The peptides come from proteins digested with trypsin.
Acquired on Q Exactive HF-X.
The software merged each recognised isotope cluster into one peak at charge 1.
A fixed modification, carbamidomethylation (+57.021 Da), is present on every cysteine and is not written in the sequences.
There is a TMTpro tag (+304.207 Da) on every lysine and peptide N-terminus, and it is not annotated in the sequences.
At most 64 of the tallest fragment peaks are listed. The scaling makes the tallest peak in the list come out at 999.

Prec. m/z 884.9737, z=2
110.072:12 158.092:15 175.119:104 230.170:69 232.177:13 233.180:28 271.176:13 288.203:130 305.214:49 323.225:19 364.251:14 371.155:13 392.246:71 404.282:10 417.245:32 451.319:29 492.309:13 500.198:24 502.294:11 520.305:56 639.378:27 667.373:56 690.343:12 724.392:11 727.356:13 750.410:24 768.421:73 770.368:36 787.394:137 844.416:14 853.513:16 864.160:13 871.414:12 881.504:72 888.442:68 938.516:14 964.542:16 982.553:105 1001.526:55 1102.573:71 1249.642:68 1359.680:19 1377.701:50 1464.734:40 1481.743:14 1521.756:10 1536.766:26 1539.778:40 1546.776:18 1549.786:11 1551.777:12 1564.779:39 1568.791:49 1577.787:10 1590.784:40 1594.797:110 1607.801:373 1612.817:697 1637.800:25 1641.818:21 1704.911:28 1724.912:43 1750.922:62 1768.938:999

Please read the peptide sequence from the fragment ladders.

In neutral form, the 2+ precursor at m/z 884.9737 has a mass of 1767.933 Da.

y series from the C-terminal end, starting value H2O + H+ (19.018):
y1 175.119: +156.101 = R
y2 288.203: +113.084 = L/I
y3 417.245: +129.042 = a gap consistent with E
y 690.343: +273.098 = a gap that may be C(+57.02) + L/I, or S + W (this step gives no order)
y 787.394: +97.051 = P
y 888.442: +101.048 = T
y 1001.526: +113.084 = L/I
y 1102.573: +101.047 = T
y 1249.642: +147.069 = F
y 1377.701: +128.059 = Q
Step from the final y ion to the whole peptide (MH+): 391.24 = S with the terminal +304.21

b ions, from the N-terminus, starting at a proton (1.007):
b1 392.246: +391.239 = S with the terminal +304.21
b2 520.305: +128.059 = Q
b3 667.373: +147.068 = F
b4 768.421: +101.048 = T
b5 881.504: +113.083 = L/I
b6 982.553: +101.049 = T
b 1481.743: +499.190 = residues not identified by this step
MH+ minus water minus the last b ion: 269.19 = a gap that may be L/I + R (this step gives no order)

Partial sequence: SQFTLTP{273.098}{129.042}LR. Any L could be I.

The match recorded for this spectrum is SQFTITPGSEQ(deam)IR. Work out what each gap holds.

273.098 Da is GSE, whose residues add up to 273.096.
129.042 Da is Q(deam), whose residues add up to 129.043.
The peptide's calculated mass is 1767.933 Da.

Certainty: near certain, 99%
Ions assigned: {"175.12": "y1", "288.20": "y2", "417.25": "y3", "690.34": "y6", "787.39": "y7", "888.44": "y8", "1001.53": "y9", "1102.57": "y10", "1249.64": "y11", "1377.70": "y12", "392.25": "b1", "520.31": "b2", "667.37": "b3", "768.42": "b4", "881.50": "b5", "982.55": "b6", "1481.74": "b11", "158.09": "y1-NH3", "271.18": "y2-NH3", "770.37": "y7-NH3", "871.41": "y8-NH3", "1359.68": "y12-H2O", "502.29": "b2-H2O", "750.41": "b4-H2O", "964.54": "b6-H2O", "1577.79": "b12-NH3", "364.25": "a1", "492.31": "a2", "639.38": "a3", "853.51": "a5", "1768.94": "precursor", "371.16": "int PGSE", "500.20": "int PGSEQ(deam)", "305.21": "tag ion"}